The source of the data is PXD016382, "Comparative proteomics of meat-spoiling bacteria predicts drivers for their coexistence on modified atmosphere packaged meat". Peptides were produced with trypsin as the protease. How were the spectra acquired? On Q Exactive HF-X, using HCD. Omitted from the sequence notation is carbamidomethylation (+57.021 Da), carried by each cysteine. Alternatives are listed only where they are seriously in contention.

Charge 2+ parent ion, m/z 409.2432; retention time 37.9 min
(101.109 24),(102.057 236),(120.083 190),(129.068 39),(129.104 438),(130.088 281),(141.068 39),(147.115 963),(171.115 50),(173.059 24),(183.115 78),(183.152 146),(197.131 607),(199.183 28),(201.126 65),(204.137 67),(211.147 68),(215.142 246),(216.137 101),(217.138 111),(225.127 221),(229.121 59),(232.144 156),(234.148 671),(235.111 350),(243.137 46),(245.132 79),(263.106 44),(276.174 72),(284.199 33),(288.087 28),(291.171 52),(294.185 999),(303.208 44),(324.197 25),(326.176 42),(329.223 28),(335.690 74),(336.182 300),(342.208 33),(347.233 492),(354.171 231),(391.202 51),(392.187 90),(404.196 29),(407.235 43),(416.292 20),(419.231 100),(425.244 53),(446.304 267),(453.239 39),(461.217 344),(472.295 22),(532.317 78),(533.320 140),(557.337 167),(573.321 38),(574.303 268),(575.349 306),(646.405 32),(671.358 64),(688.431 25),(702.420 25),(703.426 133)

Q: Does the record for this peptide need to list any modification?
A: No reportable modification.

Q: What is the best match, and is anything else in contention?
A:
1. ELEVLSK (99%)

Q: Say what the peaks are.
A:
ion	m/z
Imm-K	101.11
a1	102.06
y1-H2O	129.10
y1-NH3	130.09
y1	147.12
int. LS-H2O	183.12
int. LS	201.13
a2	215.14
y2-H2O	216.14
b2-H2O	225.13
int. EV	229.12
y2	234.15
b2	243.14
int. LEV-H2O	324.20
y3-H2O	329.22
int. LEV	342.21
y3	347.23
b3-H2O	354.17
y4	446.30
b4-H2O	453.24
y5-H2O	557.34
y5	575.35
y6	688.43
Further peaks fit a co-eluting peptide: IGIIGASGK/2 at m/z 408.26, with b2 171.12, y2 204.14, b3 284.20, y3 291.17, y5 419.23, y6 532.32, y8 702.42